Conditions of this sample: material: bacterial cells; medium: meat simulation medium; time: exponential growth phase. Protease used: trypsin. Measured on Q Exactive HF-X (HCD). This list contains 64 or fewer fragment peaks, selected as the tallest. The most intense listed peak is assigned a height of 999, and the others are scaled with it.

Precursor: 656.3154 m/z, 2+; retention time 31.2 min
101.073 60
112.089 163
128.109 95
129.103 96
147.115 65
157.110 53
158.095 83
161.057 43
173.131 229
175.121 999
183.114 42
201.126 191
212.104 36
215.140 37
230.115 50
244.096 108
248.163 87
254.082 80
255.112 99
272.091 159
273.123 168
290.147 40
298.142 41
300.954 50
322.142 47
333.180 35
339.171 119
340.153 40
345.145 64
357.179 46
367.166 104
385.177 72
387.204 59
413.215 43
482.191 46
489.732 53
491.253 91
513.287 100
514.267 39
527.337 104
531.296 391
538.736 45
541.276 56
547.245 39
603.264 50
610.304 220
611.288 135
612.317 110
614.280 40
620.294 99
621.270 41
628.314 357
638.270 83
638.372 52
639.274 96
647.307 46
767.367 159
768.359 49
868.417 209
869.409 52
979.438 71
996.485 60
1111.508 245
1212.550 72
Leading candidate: VTDQTFENETK (prob. 99%)
Modifications: none
Bond coverage: 9 of 10
Protein: Thioredoxin (trxA, A0A2R8A1R7)
Species: Carnobacterium divergens
Interpreted peaks: 101.073 Imm-Q, 129.103 y(1)-H2O, 147.115 y(1), 173.131 a(2), 183.114 b(2)-H2O, 201.126 b(2), 248.163 y(2), 298.142 b(3)-H2O, 345.145 internal TDQ, 489.732 y(8)-H2O^2, 491.253 y(4), 547.245 y(9)-H2O^2, 603.264 y(5)-NH3, 620.294 y(5), 647.307 prec-H2O^2, 767.367 y(6), 868.417 y(7), 996.485 y(8), 1111.508 y(9), 1212.550 y(10)